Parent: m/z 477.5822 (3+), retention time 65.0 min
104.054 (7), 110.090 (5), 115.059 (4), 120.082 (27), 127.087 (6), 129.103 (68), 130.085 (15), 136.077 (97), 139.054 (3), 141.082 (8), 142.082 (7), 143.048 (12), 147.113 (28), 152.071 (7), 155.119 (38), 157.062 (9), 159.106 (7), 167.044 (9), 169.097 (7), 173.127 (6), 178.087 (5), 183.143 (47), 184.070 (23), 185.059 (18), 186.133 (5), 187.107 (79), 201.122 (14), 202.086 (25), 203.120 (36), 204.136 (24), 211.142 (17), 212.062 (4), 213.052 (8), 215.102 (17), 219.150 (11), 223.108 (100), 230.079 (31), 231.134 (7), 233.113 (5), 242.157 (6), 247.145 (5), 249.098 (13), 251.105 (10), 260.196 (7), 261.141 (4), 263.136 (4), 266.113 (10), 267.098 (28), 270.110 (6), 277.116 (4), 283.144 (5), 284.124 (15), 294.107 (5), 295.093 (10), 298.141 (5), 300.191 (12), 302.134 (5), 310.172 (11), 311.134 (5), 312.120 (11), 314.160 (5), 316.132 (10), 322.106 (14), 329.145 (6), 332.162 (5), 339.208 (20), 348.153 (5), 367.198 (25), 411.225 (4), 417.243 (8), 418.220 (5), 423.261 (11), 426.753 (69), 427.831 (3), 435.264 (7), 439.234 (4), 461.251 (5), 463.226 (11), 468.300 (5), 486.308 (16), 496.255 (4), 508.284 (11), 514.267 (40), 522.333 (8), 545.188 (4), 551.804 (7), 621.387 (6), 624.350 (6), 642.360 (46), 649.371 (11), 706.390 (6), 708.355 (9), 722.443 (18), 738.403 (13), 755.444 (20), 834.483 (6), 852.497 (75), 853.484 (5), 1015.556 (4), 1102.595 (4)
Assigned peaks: 147.113 y1 +K, 204.136 y2 +G, 367.198 y3 +Y, 514.267 y4 +F, 642.360 y5 +K, 755.444 y6 +I, 852.497 y7 +P, 426.753 y7²⁺, 1015.556 y8 +Y, 508.284 y8²⁺, 1102.595 y9 +S, 551.804 y9²⁺, 230.079 b2 +ND, 329.145 b3 +V, 129.103 y1-H2O, 130.085 y1-NH3, 187.107 y2-NH3, 496.255 y4-H2O, 213.052 b2-NH3, 311.134 b3-H2O, 312.120 b3-NH3, 211.142 internal PI, 215.102 internal DV, 223.108 internal SY-CO, 251.105 internal SY, 284.124 internal DVS-H2O, 302.134 internal DVS, 348.153 internal SYP, 439.234 internal KFY, 486.308 internal PIKF, 649.371 internal PIKFY, 706.390 internal PIKFYG, 120.082 immonium F, 136.077 immonium Y
Possible peptides:
#1 NDVSYPIKFYGK | 99%
Mods: none; Mass error: +0.4 ppm; Explained intensity: 58%; Bond coverage: 10 of 11; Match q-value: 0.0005; Precursor neutral mass: 1429.725 Da; Order not fixed by the main ion series: N1-D2
Further peaks fit a co-eluting peptide: VMTVVYIK/2 at m/z 476.78, with 260.196 y2, 332.162 b3, 423.261 y3, 722.443 y6, 853.484 y7

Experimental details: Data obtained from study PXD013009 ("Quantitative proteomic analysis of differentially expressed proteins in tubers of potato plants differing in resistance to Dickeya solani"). The material is from Solanum tuberosum. Conditions of this sample: material: tuber tissue. Digestion protease: trypsin. The instrument used was Q Exactive.